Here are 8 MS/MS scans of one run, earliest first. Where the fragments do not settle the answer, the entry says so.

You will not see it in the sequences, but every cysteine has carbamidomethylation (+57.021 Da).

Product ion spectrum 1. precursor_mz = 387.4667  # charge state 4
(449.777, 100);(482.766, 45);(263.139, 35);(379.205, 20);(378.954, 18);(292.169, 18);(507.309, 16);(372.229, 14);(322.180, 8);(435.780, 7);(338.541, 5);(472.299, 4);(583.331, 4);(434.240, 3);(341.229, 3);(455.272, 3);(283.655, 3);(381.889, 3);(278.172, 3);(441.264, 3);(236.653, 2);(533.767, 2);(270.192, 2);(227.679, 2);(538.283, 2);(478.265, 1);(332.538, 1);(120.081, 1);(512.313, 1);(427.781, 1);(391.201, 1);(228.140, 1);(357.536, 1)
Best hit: RLANQPGGFKPAKY
Conf.: 0.90
Formula: C71H111N21O18 | Error: -2.5 ppm | Order not fixed by the main ion series: R1-L2, G7-K10, P11-Y14
Peak identities:
- imm. F, 120.081
- b4^2+, 228.140
- b2, 270.192
- b5-17^2+, 283.655
- b5^2+, 292.169
- y9^3+, 322.180
- b3, 341.229
- y8^2+, 434.240
- b4, 455.272
- y4, 478.265
- y9^2+, 482.766
- y10-17^2+, 538.283
- b5, 583.331

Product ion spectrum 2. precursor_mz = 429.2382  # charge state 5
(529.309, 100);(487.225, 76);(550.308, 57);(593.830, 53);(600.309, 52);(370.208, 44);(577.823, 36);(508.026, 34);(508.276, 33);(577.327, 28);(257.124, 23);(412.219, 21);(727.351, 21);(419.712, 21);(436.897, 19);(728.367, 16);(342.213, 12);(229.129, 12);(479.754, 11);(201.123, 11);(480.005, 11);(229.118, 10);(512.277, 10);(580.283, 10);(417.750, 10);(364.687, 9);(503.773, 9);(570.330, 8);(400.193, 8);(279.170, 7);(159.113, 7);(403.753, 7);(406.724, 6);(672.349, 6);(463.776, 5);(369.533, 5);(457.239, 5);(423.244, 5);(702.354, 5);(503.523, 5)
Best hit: IIRSINHPEEVQETVHKL
Conf.: 0.60
Peak identities:
- b7^2+, 417.750
- y11^3+, 436.897

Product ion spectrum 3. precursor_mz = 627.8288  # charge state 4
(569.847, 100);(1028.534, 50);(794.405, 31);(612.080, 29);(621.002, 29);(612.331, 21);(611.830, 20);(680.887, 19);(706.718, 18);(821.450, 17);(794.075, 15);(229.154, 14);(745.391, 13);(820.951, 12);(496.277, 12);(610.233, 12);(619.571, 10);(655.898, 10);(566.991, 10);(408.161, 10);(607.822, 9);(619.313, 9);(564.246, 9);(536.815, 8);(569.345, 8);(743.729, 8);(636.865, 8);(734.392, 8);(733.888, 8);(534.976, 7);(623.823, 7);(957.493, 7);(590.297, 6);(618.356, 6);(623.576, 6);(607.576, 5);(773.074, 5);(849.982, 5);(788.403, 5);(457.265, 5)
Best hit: KM[Oxidation]DPTTSETTKLVSIGDKGRSQL
Conf.: 0.45
Peak identities:
- y15^3+, 534.976
- prec-64^4+, 611.830
- prec-64^4+ isotope, 612.080
- prec-64^4+ 2nd isotope, 612.331
- prec-17^4+, 623.576
- prec-17^4+ isotope, 623.823
- y12^2+, 636.865
- y20^3+, 706.718
- y22^3+, 794.075
- y22^3+ isotope, 794.405

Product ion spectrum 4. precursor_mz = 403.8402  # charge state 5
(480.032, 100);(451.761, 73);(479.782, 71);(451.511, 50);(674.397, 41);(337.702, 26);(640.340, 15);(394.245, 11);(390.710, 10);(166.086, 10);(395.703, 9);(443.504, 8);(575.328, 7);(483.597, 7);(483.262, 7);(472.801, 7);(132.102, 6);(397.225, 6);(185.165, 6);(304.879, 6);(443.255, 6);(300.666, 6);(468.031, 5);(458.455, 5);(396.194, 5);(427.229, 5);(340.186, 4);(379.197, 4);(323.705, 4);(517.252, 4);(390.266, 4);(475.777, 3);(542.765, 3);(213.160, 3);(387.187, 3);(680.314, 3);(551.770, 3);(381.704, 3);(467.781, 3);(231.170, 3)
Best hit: VLERGARLTEVLKQKQF
Conf.: 0.60
Peak identities:
- y1, 166.086
- a2, 185.165
- b2, 213.160

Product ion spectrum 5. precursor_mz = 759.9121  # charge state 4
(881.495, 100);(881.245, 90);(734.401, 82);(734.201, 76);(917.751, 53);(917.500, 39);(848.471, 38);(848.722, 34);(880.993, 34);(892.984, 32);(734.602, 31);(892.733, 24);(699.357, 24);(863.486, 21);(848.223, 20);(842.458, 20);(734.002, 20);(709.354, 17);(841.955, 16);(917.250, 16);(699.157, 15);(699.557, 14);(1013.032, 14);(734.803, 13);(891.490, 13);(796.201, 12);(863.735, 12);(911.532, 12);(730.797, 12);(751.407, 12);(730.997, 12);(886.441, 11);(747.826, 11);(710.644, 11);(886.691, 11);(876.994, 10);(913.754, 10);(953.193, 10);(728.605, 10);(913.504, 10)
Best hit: VLERLTGAATGGEVTTNTKVALKSASNGKY
Conf.: 0.60
Peak identities:
- y16^2+, 841.955
- y16^2+ isotope, 842.458
- y17^2+, 891.490
- b9, 911.532
- y20^2+, 1013.032

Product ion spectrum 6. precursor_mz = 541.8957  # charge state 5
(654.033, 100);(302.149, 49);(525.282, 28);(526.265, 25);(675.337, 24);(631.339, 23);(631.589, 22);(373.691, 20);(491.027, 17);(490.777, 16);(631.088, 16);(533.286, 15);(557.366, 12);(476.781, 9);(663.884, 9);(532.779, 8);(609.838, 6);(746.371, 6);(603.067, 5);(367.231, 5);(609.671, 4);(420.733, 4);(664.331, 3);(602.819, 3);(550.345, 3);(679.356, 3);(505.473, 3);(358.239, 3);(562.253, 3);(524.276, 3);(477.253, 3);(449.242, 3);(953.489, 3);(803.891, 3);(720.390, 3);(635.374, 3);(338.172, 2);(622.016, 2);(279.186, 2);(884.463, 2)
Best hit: ALLTM[Oxidation]EAPVSLHPDDIRDEKVKVL
Conf.: 0.60
Peak identities:
- y6^2+, 358.239
- y9^3+, 367.231
- y9^2+, 550.345
- b12-18^2+, 631.339
- y17^3+, 654.033
- b18^3+, 664.331
- b6, 675.337
- b7, 746.371
- b15^2+, 803.891

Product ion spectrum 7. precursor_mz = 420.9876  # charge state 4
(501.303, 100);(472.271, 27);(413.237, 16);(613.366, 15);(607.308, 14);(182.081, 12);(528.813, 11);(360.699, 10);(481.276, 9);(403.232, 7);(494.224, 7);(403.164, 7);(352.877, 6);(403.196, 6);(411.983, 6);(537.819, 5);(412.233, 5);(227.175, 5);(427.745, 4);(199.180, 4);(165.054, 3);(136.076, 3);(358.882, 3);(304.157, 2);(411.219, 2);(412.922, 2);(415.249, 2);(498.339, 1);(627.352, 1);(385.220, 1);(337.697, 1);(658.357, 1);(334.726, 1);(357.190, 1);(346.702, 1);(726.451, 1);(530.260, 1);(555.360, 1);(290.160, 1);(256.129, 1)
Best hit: KYSDLIEKLPTRAF
Conf.: 0.60
Peak identities:
- imm. Y, 136.076
- b5^2+, 304.157
- y9^3+, 358.882
- b6^2+, 360.699
- y8-18^2+, 472.271
- y8^2+, 481.276
- b4, 494.224
- y9-18^2+, 528.813
- y9^2+, 537.819
- b5, 607.308

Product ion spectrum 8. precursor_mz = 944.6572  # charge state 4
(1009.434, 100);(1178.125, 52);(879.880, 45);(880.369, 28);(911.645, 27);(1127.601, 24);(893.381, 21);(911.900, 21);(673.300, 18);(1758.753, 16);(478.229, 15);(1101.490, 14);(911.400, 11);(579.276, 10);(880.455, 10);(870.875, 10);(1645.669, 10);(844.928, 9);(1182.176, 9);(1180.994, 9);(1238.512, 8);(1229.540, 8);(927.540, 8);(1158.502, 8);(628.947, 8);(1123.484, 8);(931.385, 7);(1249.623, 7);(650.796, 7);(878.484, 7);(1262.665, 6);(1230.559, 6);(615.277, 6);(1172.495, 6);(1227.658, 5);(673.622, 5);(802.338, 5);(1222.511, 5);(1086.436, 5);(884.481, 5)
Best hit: SIDEEVEEGLGAADDDLPPLEEDAAAGEGSRM[Oxidation]EEVD
Conf.: 0.90
Formula: C153H239N39O70S | Error: -1.7 ppm | Order not fixed by the main ion series: S1-V6, G9-L10, P18-D36
Peak identities:
- b6, 673.300
- b7, 802.338
- b8, 931.385
- y19^2+, 1009.434
- b10, 1101.490
- y21^2+, 1123.484
- b11, 1158.502
- y22-17^2+, 1172.495
- y22^2+, 1180.994
- b12, 1229.540
- y23^2+, 1238.512
- b16, 1645.669
- b17, 1758.753

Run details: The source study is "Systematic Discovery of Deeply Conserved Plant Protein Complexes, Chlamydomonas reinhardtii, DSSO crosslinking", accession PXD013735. The sample analysed here came from Chlamydomonas reinhardtii. Sample details: run type: fraction series; strain: UTEX 90; material: whole-cell native extract; treatment: DSSO crosslinking (0.5 mM, 1 hour); extract: size exclusion chromatography fraction of native extract; fraction: SEC fraction 19. The proteins were cleaved with chymotrypsin. The fragmentation method was CID, and the measurements were made on Orbitrap Fusion Lumos.